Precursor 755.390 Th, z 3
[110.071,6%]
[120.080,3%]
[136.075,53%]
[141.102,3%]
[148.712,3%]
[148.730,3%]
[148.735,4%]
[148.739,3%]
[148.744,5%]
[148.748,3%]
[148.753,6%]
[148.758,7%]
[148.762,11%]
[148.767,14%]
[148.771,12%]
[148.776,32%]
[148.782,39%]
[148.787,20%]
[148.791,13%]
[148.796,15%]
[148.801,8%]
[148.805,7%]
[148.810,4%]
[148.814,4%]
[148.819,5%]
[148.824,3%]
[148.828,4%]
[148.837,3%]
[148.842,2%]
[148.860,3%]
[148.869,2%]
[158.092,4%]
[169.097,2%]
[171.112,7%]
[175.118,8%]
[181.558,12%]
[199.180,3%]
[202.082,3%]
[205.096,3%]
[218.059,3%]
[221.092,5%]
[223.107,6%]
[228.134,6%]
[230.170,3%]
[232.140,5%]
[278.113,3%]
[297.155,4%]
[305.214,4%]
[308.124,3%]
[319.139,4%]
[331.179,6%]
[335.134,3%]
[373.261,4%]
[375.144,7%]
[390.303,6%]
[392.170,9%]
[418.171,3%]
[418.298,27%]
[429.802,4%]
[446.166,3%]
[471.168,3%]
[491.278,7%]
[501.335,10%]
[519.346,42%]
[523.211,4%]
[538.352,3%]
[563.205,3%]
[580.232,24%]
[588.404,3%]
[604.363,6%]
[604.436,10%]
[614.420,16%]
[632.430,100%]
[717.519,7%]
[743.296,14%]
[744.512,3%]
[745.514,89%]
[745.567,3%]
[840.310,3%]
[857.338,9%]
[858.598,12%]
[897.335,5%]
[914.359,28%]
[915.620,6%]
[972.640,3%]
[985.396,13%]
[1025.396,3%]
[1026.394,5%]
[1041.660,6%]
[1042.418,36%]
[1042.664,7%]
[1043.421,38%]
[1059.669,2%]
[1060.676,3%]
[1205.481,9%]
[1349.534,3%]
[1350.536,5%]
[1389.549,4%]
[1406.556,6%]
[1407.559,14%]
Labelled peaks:
175.12,y1
232.14,y2
392.17,y3
523.21,y4
580.23,y5
743.30,y6
857.34,y7
914.36,y8
985.40,y9
1042.42,y10
1205.48,y11
1349.53,y13
1406.56,y14
418.30,b1
519.35,b2
632.43,b3
745.51,b4
858.60,b5
915.62,b6
972.64,b7
1059.67,b8
158.09,y1-NH3
375.14,y3-NH3
563.21,y5-NH3
840.31,y7-NH3
897.34,y8-NH3
1025.40,y10-NH3
501.34,b2-H2O
614.42,b3-H2O
1041.66,b8-H2O
390.30,a1
604.44,a3
717.52,a4
171.11,int. IG
202.08,int. GGS
218.06,int. C[Carbamidomethyl]G
221.09,int. YG
228.13,int. IGG
278.11,int. NY
308.12,int. GSY
335.13,int. GNY
136.08,immonium Y
305.21,whole tag
1042.66,b8-H2O iso1
1043.42,y10 iso1
1060.68,b8 iso1
1350.54,y13 iso1
Candidate peptides:
1. [TMTpro]-ITLIIGGSYGAGNYGMC[Carbamidomethyl]GR: 99%
Modified residues: a TMTpro tag on the N-terminus and carbamidomethylation on C17
Elemental formula: C92[13C]7H159N25[15N]2O29S2
Calculated monoisotopic mass: 2263.1414 Da
Intensity explained: 65%
Bond coverage: 18 of 18
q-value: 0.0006
Protein: Methylcrotonoyl-CoA carboxylase beta chain, mitochondrial (MCCC2, Q9HCC0)
Precursor neutral mass: 2263.148 Da

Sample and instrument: Sample organism: Homo sapiens. The study develops a plate-based, low-input, 18-plex TMT reactive cysteine profiling platform and uses it to screen electrophile libraries and covalent drugs for cysteine engagement in native human cell proteomes. Compound-treated lysates are labelled with a desthiobiotin iodoacetamide probe, multiplexed with TMT, enriched on streptavidin and analysed by LC-MS/MS. Sample details: strain: HEK293T; material: cell lysate; extract: DBIA-labelled cysteine peptides, streptavidin enrichment. The proteins had been digested by trypsin. For these measurements the instrument was Orbitrap Eclipse and fragmentation was done by HCD.